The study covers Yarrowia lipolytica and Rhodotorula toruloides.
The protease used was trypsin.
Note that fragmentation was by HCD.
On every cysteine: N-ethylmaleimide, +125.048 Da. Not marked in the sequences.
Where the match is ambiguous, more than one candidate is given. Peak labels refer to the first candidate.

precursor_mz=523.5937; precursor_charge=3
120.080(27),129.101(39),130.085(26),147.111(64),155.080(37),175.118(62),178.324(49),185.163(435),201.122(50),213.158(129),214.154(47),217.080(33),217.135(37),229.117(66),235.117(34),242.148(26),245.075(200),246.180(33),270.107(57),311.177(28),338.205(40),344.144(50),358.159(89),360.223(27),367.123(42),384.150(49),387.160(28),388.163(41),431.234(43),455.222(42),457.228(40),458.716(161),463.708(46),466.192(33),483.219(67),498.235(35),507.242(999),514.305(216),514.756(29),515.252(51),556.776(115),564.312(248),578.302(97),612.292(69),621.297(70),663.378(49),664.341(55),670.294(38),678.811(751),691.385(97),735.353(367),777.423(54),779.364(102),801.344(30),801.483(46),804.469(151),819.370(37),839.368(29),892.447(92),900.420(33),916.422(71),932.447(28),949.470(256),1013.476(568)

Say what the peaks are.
{"507.242": "y8 2+", "678.811": "y11 2+", "1013.476": "y8", "185.163": "a2", "735.353": "y12 2+", "245.075": "internal-DE", "458.716": "y7 2+", "213.158": "b2", "556.776": "y9 2+", "779.364": "y6", "358.159": "internal-LDE", "916.422": "y7", "621.297": "y10 2+", "612.292": "y10-H2O 2+", "229.117": "internal-LD", "175.118": "y1", "664.341": "y5", "201.122": "internal-LD-CO", "344.144": "internal-DEV", "457.228": "b4", "670.294": "y11-NH3 2+", "498.235": "y8-H2O 2+", "235.117": "internal-PH", "217.080": "internal-DE-CO", "120.080": "imm(F)"}

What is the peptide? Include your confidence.
VLDEVPHDNLFDR
Probability: 99%
Could also be: n/a

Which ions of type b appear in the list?
b2 and b4.

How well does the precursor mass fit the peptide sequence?
We calculate m/z 523.5950, so the error is -2.4 ppm.

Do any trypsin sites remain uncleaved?
It has none.